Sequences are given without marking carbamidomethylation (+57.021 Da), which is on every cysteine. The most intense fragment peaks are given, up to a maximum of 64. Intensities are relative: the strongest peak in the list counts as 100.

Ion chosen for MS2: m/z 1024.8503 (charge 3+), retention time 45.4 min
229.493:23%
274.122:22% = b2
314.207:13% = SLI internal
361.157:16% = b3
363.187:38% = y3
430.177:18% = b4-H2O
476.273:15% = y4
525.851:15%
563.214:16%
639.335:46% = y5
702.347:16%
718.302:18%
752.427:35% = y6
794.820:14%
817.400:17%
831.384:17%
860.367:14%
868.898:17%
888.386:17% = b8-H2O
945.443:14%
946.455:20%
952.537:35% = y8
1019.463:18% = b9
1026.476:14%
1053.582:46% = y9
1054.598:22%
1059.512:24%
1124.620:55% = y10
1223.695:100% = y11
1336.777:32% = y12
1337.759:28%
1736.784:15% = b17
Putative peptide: ICSSIDETLGDGSSSNLIVATSLIYLSEK
Est. probability: 90%
Competing matches: none
Mods: only the fixed ones
Molecular formula: C131H218N32O50S
Calculated mass: 3071.5220 Da
Precursor mass error: +2.3 ppm
Explained intensity: 64%
Bond coverage: 12 of 28
Neutral mass: 3071.529 Da

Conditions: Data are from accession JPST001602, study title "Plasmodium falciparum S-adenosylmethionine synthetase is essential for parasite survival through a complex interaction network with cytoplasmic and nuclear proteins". Sample details: organism: Plasmodium falciparum; strain: NF54; extract: streptavidin pull-down of biotinylated proteins; method: nanoLC-MS/MS Orbitrap Exploris 480 DDA positive mode. The digesting enzyme was trypsin. Method used for fragmentation: HCD.